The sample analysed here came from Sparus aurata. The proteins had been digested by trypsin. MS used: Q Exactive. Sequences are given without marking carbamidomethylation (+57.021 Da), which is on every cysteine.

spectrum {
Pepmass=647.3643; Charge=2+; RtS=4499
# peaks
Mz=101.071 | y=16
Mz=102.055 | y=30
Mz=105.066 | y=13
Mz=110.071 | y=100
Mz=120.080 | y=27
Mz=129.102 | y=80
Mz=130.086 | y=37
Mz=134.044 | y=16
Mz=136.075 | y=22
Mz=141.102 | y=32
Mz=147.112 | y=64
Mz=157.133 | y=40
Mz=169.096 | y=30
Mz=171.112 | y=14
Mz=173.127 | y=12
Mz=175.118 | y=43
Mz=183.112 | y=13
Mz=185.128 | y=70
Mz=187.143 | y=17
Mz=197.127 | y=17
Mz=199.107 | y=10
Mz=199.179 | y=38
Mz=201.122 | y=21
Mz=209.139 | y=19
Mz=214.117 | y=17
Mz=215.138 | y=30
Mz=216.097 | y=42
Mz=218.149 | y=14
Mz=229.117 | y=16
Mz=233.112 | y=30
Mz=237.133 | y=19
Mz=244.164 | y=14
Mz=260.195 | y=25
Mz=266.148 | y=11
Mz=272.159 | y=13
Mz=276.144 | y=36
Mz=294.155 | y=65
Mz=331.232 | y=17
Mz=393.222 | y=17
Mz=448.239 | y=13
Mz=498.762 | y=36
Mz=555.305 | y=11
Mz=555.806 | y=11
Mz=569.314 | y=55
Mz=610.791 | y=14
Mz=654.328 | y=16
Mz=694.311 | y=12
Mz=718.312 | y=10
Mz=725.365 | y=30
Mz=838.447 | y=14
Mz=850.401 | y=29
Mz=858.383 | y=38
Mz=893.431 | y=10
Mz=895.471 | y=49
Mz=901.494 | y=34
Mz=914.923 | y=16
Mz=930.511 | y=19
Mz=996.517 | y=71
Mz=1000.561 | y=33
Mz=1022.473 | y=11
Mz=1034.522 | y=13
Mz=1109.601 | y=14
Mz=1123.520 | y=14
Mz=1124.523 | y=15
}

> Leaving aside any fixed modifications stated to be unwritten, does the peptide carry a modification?
No reportable modification.

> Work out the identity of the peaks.
147.112 = y1 +K | 260.195 = y2 +L | 331.232 = y3 +A | 901.494 = y8 | 1000.561 = y9 +V | 569.314 = y10(2+) +H | 294.155 = b3 +GVH | 393.222 = b4 +V | 850.401 = b8 | 1034.522 = b10 +LA | 130.086 = y1-NH3 | 276.144 = b3-H2O | 129.102 = a2 | 110.071 = imm(H)

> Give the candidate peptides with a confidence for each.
{"GVHVDDINLALK": "99%"}

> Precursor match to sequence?
Since the calculated m/z is 647.3617, the error works out to +4.0 ppm.

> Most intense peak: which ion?
m/z 110.071 corresponds to imm(H), i.e. the immonium ion of histidine.